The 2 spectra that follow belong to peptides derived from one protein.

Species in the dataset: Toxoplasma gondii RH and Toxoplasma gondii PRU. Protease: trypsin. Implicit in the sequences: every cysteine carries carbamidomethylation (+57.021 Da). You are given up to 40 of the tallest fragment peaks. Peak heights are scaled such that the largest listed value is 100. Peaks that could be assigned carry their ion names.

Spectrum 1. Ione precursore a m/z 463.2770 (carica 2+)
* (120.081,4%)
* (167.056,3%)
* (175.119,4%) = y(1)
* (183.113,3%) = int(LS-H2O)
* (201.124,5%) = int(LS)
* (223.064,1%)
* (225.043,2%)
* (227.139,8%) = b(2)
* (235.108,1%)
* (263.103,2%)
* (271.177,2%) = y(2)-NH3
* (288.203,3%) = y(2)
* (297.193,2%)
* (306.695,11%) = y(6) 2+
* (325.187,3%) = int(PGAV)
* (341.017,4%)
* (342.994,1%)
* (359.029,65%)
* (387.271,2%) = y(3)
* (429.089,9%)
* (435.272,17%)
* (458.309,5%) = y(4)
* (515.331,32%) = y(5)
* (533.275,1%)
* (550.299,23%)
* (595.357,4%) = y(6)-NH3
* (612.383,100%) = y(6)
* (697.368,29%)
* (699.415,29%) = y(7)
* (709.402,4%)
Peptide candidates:
- (+42.01)-ALSPGAVLR (99%)

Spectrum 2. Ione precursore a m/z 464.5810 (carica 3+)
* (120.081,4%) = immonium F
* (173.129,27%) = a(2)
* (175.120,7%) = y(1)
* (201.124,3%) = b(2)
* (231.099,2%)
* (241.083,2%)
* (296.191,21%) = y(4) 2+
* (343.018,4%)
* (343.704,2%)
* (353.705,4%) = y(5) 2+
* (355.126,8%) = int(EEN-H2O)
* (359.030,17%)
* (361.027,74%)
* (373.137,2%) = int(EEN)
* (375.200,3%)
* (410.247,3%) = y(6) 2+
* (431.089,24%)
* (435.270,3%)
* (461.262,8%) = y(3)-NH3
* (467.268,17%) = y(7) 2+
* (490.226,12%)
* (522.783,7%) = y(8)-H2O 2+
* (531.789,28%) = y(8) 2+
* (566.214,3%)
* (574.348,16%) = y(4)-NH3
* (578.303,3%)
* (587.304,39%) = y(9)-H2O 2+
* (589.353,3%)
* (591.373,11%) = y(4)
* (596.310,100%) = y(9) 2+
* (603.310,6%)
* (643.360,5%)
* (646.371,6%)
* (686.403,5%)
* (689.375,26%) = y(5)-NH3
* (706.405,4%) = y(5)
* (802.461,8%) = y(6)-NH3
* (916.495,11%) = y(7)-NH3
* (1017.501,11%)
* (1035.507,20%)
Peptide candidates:
- SIEENLDLFRR (99%)

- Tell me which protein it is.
  glutamine--tRNA ligase (BN1205_007070, B6KTZ0, Toxoplasma gondii).

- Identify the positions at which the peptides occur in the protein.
  ALSPGAVLR (2-10), SIEENLDLFRR (396-406).

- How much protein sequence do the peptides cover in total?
  20 of 860 residues (2%).